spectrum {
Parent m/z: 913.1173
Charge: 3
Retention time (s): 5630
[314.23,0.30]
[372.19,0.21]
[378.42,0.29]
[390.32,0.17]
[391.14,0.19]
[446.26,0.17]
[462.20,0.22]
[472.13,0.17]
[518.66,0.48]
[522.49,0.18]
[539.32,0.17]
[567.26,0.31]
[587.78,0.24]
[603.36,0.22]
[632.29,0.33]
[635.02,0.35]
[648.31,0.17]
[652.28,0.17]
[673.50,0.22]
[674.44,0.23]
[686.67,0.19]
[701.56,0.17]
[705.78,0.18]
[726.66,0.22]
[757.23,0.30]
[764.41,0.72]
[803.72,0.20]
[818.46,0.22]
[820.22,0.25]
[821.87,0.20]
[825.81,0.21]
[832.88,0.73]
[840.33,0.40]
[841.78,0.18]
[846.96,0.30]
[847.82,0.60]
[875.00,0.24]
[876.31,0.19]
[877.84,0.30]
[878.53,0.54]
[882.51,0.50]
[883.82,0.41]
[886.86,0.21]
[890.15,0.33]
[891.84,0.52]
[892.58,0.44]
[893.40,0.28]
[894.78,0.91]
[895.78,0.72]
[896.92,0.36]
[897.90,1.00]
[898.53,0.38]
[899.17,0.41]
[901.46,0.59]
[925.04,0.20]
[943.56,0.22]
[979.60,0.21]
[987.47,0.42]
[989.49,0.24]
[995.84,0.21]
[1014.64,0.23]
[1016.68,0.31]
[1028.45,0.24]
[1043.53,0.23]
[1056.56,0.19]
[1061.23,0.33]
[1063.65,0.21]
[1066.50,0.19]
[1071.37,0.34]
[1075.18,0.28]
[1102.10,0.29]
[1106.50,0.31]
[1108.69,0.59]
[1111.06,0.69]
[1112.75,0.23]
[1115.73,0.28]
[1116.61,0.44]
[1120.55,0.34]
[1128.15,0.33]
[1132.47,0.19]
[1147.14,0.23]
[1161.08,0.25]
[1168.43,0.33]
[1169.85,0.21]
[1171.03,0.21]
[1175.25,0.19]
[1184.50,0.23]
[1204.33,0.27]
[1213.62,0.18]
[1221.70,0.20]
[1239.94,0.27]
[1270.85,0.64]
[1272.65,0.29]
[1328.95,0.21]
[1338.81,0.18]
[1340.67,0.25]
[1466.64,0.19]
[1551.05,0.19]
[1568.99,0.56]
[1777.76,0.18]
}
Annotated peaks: 518.66 = y_4; 1568.99 = y_13; 841.78 = y_14 2+; 897.90 = y_15 2+; 1120.55 = y_20 2+; 314.23 = b_3; 943.56 = b_10; 1056.56 = b_11; 1169.85 = b_12; 1270.85 = b_13; 987.47 = b_19 2+; 1061.23 = b_20 2+; 1175.25 = b_22 2+; 1239.94 = b_23 2+; 764.41 = y_6 or b_15 2+
Match: AQNALSASAEILTQEGMEEFVEELK - 0.90
Formula: C117H189N29O44S | Matched intensity: 19% | Cleavages seen: 11 of 24 | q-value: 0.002 | Protein's organism: Trypanosoma brucei | Neutral mass: 2736.330 Da | Order taken from the database: A1-N3, A4-L5, S6-E10, Q14-E19, L24-K25

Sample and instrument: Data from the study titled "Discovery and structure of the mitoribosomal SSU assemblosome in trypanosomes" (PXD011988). The material is from Trypanosoma brucei brucei TREU927. The sample: strain: TREU927; material: affinity-purified mitoribosomal small subunit assembly intermediate. Digestion enzyme: trypsin. MS/MS acquired on LTQ Orbitrap Elite. Fragment m/z values are accurate only to about 0.5.